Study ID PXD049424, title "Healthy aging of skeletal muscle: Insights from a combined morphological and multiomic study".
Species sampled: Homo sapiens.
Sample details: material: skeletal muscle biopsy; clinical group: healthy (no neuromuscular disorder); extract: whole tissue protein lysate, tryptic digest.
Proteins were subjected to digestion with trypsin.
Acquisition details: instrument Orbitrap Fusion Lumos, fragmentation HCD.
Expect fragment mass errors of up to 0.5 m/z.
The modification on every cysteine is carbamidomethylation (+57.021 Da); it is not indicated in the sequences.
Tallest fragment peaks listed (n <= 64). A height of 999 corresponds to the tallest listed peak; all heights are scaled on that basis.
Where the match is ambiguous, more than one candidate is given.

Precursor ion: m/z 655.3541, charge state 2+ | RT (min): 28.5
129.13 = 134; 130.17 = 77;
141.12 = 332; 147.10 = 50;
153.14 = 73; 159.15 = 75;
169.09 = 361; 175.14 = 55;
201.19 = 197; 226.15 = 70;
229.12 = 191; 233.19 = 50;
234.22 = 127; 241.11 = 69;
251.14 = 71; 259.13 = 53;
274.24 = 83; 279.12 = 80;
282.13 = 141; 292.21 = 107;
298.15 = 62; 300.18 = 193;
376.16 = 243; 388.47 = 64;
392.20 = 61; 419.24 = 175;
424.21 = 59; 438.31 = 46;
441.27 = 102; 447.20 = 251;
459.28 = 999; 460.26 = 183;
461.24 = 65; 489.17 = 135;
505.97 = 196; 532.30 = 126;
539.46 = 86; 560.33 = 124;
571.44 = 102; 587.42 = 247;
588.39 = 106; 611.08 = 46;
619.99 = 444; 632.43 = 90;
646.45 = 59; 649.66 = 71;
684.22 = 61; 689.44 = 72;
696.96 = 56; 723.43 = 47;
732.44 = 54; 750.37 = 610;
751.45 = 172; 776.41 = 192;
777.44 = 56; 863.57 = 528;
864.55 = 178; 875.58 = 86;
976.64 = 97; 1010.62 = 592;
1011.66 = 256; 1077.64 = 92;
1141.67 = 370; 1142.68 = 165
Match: APMFIYKPQSK
How sure: confident, 99%
Modified residues: none
Chemical formula: C62H96N14O15S
Share of listed intensity explained: 71%
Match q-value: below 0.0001
Species: Homo sapiens
Stretches of unproven order: P8-Q9
Assigned peaks:
129.13 = 134 <y1-H2O>; 130.17 = 77 <?>;
141.12 = 332 <a2>; 147.10 = 50 <y1>;
153.14 = 73 <?>; 159.15 = 75 <?>;
169.09 = 361 <b2>; 175.14 = 55 <?>;
201.19 = 197 <?>; 226.15 = 70 <?>;
229.12 = 191 <?>; 233.19 = 50 <?>;
234.22 = 127 <y2>; 241.11 = 69 <?>;
251.14 = 71 <?>; 259.13 = 53 <?>;
274.24 = 83 <?>; 279.12 = 80 <?>;
282.13 = 141 <b3-H2O>; 292.21 = 107 <?>;
298.15 = 62 <?>; 300.18 = 193 <b3>;
376.16 = 243 <?>; 388.47 = 64 <?>;
392.20 = 61 <?>; 419.24 = 175 <a4>;
424.21 = 59 <?>; 438.31 = 46 <?>;
441.27 = 102 <y4-H2O>; 447.20 = 251 <b4>;
459.28 = 999 <y4>; 460.26 = 183 <y4 M+1>;
461.24 = 65 <?>; 489.17 = 135 <?>;
505.97 = 196 <y8 2+>; 532.30 = 126 <a5>;
539.46 = 86 <?>; 560.33 = 124 <b5>;
571.44 = 102 <y9 2+>; 587.42 = 247 <y5>;
588.39 = 106 <y5 M+1>; 611.08 = 46 <?>;
619.99 = 444 <y10 2+>; 632.43 = 90 <?>;
646.45 = 59 <prec-H2O 2+>; 649.66 = 71 <?>;
684.22 = 61 <?>; 689.44 = 72 <?>;
696.96 = 56 <?>; 723.43 = 47 <b6>;
732.44 = 54 <y6-H2O>; 750.37 = 610 <y6>;
751.45 = 172 <y6 M+1>; 776.41 = 192 <?>;
777.44 = 56 <?>; 863.57 = 528 <y7>;
864.55 = 178 <y7 M+1>; 875.58 = 86 <?>;
976.64 = 97 <?>; 1010.62 = 592 <y8>;
1011.66 = 256 <y8 M+1>; 1077.64 = 92 <?>;
1141.67 = 370 <y9>; 1142.68 = 165 <y9 M+1>